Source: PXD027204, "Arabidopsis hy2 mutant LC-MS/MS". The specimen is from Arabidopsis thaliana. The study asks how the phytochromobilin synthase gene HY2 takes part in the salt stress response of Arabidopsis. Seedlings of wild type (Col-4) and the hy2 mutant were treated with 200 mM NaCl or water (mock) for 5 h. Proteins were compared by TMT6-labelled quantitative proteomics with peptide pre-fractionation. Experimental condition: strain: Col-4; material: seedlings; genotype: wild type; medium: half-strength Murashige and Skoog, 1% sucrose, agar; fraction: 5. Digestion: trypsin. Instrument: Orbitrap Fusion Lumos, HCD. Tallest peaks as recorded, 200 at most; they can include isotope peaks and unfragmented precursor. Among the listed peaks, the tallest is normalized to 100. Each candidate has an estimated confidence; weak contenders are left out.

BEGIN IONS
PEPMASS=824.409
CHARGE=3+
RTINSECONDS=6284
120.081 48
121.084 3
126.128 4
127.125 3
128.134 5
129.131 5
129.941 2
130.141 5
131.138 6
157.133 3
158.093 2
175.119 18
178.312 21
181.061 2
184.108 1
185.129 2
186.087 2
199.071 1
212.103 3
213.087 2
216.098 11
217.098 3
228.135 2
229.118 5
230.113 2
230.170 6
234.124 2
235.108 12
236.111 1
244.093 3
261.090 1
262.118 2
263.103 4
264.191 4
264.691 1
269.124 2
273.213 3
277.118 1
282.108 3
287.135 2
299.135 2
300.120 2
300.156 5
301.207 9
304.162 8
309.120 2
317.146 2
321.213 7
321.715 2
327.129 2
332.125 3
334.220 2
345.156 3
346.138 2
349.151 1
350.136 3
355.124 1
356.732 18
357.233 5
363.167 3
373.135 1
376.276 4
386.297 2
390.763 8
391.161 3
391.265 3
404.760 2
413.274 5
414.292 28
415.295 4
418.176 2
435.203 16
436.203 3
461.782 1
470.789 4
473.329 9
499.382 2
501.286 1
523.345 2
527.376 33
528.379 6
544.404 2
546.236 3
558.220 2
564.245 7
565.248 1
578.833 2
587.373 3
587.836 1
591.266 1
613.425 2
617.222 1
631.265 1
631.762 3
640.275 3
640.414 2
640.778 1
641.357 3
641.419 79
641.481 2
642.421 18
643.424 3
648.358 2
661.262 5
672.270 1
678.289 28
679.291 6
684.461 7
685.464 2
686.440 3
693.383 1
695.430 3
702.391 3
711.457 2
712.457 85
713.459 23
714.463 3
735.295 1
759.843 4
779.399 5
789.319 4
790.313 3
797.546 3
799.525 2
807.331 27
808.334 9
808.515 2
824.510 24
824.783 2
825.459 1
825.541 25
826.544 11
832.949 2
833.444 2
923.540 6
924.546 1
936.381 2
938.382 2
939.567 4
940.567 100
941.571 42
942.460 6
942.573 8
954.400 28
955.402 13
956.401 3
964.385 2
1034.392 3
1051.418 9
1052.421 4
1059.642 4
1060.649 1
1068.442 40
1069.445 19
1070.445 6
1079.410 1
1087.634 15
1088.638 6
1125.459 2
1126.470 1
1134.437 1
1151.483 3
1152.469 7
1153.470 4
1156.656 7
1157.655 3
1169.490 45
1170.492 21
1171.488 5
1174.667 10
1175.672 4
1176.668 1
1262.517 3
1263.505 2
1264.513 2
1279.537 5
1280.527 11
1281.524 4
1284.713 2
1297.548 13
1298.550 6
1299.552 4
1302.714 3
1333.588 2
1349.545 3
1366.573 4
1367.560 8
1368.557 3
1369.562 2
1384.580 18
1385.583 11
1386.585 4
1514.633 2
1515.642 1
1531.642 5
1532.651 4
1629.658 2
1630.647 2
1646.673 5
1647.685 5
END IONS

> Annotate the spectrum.
120.081 immonium F | 121.084 immonium F M+1 | 126.128 reporter | 127.125 reporter | 128.134 reporter | 129.131 reporter | 130.141 reporter | 131.138 reporter | 157.133 internal AL-CO | 158.093 y_1-NH3 | 175.119 y_1 | 185.129 internal AL | 186.087 internal NA | 212.103 internal QT-H2O | 216.098 internal SQ | 217.098 internal FS-H2O | 228.135 internal LN | 229.118 internal LD | 230.113 internal QT | 230.170 cleaved tag | 234.124 internal NF-CO | 235.108 internal FS | 236.111 internal FS M+1 | 244.093 internal EN | 261.090 internal EM | 262.118 internal NF | 263.103 internal DF | 273.213 a_1 | 277.118 internal FE | 287.135 y_2-NH3 | 299.135 internal SQT-H2O | 300.156 internal ALD | 301.207 b_1 | 304.162 y_2 | 317.146 internal SQT | 332.125 internal DFS-H2O | 345.156 internal FSQ-H2O | 350.136 internal DFS | 355.124 internal ENE-H2O | 363.167 internal FSQ | 373.135 internal ENE | 386.297 a_2 | 391.161 internal NFE | 414.292 b_2 | 415.295 b_2 M+1 | 418.176 y_3-NH3 | 435.203 y_3 | 436.203 y_3 M+1 | 499.382 a_3 | 527.376 b_3 | 528.379 b_3 M+1 | 546.236 y_4-H2O | 564.245 y_4 | 565.248 y_4 M+1 | 613.425 a_4 | 640.275 y_10-H2O 2+ | 640.778 y_10-H2O 2+ M+1 | 641.419 b_4 | 642.421 b_4 M+1 | 643.424 b_4 M+2 | 661.262 y_5-NH3 | 678.289 y_5 | 679.291 y_5 M+1 | 684.461 a_5 | 685.464 a_5 M+1 | 695.430 b_5-NH3 | 712.457 b_5 | 713.459 b_5 M+1 | 714.463 b_5 M+2 | 789.319 y_6-H2O | 807.331 y_6 | 808.334 y_6 M+1 | 808.515 b_6-NH3 | 923.540 b_7-NH3 | 924.546 b_7-NH3 M+1 | 936.381 y_7-H2O | 940.567 b_7 | 941.571 b_7 M+1 | 942.573 b_7 M+2 | 954.400 y_7 | 955.402 y_7 M+1 | 956.401 y_7 M+2 | 1051.418 y_8-NH3 | 1052.421 y_8-NH3 M+1 | 1059.642 a_8 | 1060.649 a_8 M+1 | 1068.442 y_8 | 1069.445 y_8 M+1 | 1070.445 y_8 M+2 | 1087.634 b_8 | 1088.638 b_8 M+1 | 1151.483 y_9-H2O | 1152.469 y_9-NH3 | 1153.470 y_9-NH3 M+1 | 1156.656 b_9-H2O | 1157.655 b_9-H2O M+1 | 1169.490 y_9 | 1170.492 y_9 M+1 | 1171.488 y_9 M+2 | 1174.667 b_9 | 1175.672 b_9 M+1 | 1176.668 b_9 M+2 | 1279.537 y_10-H2O | 1280.527 y_10-NH3 | 1281.524 y_10-NH3 M+1 | 1284.713 b_10-H2O | 1297.548 y_10 | 1298.550 y_10 M+1 | 1299.552 y_10 M+2 | 1302.714 b_10 | 1366.573 y_11-H2O | 1367.560 y_11-NH3 | 1368.557 y_11-NH3 M+1 | 1369.562 y_11-NH3 M+2 | 1384.580 y_11 | 1385.583 y_11 M+1 | 1386.585 y_11 M+2 | 1514.633 y_12-NH3 | 1515.642 y_12-NH3 M+1 | 1531.642 y_12 | 1532.651 y_12 M+1 | 1629.658 y_13-NH3 | 1646.673 y_13 | 1647.685 y_13 M+1

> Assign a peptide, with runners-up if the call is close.
* (+229.16)-ALLNALDFSQTNFENEMER - 0.99
Probably mixed in: (+229.16)-DGVFMYFEDNAGVIVNPK(+229.16) (3+), giving 376.276 y_1 | 473.329 y_2 | 501.286 b_3 | 587.373 y_3 | 648.358 b_4 | 686.440 y_4 | 779.399 b_5 | 799.525 y_5 | 942.460 b_6